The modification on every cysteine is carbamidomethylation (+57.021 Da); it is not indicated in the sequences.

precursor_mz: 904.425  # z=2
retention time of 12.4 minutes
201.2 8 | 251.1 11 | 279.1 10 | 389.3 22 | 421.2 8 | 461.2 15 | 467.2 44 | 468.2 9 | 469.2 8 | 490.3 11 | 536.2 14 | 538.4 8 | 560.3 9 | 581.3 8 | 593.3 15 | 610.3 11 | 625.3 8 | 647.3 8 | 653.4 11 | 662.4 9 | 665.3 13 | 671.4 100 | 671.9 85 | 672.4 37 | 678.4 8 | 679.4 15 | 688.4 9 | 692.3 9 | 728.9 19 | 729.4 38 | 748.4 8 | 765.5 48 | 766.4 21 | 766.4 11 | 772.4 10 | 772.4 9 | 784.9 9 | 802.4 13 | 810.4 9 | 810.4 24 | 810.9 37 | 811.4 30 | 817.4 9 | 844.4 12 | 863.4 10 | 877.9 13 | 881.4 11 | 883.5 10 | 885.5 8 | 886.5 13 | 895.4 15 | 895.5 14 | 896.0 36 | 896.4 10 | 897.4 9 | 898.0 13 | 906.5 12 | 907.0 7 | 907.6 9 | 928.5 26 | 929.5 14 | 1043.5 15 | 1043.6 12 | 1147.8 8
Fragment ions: y3 389.3; y4 490.3; y6 678.4; y7 765.5; y8 928.5; y12++ 671.4; y13++ 728.9; y14++ 810.4; b4 467.2; b6 665.3; b7 766.4; b9 1043.5; b6-H2O 647.3; b7-H2O 748.4; b8-NH3 863.4; a5 536.2; p-H2O++ 895.4; b4 isotope 468.2; y8 isotope 929.5
Leading candidate: STYDPTTNYSSTTTLR
Reliability: 0.90
Share of listed intensity explained: 39%; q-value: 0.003; Protein match: Phosphatidylinositol 4,5-bisphosphate 5-phosphatase INP54 (INP54, Q08227); Protein positions: 211-226; Neutral mass: 1806.835 Da

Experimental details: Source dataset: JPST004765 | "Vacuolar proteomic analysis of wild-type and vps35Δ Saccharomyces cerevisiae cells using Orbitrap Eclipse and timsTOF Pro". The sample was sourced from Saccharomyces cerevisiae. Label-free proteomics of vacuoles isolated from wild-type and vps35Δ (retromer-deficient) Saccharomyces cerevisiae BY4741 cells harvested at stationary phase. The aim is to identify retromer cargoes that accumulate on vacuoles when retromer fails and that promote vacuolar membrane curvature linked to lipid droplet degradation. Recorded for this sample: strain: BY4741; material: isolated vacuoles; genotype: wild type; time: stationary phase. Cleavage enzyme: trypsin. Fragment m/z values are accurate only to about 0.5.